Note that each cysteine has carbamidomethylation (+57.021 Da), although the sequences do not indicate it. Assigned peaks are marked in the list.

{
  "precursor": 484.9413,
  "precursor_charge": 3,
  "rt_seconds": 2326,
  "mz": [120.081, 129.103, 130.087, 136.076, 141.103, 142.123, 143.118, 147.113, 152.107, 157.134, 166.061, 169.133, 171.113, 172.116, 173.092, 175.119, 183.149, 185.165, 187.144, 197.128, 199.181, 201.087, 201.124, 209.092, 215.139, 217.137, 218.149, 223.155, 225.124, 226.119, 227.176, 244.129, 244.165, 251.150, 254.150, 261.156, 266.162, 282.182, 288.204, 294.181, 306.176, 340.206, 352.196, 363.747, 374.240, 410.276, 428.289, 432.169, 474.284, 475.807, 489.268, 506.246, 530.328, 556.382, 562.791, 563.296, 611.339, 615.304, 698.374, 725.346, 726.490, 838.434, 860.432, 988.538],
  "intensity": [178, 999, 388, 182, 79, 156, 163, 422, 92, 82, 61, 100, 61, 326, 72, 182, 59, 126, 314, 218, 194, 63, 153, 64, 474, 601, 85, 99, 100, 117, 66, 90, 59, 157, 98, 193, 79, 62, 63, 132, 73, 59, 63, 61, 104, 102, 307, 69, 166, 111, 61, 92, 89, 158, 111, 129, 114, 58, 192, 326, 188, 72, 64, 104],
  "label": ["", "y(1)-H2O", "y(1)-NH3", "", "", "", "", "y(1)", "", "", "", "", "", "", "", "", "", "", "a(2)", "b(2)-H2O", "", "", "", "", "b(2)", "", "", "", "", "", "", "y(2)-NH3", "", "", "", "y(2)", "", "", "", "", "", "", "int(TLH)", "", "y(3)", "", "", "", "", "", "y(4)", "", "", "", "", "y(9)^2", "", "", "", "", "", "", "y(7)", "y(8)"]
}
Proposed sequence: LTLHKEELDINK
Confidence: confident, 99%
Modified residues: none; Elemental formula: C64H109N17O21; Theoretical neutral mass: 1451.7984 Da; Mass error: +2.5 ppm; Bond coverage: 8 of 11; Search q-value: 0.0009

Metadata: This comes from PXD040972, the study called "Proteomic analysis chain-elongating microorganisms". Conditions of this sample: organism: Clostridium kluyveri-dominated enrichment culture; material: cell pellet; medium: mineral medium. The enzyme used for digestion was trypsin. Fragmentation by HCD; spectra measured on Q Exactive.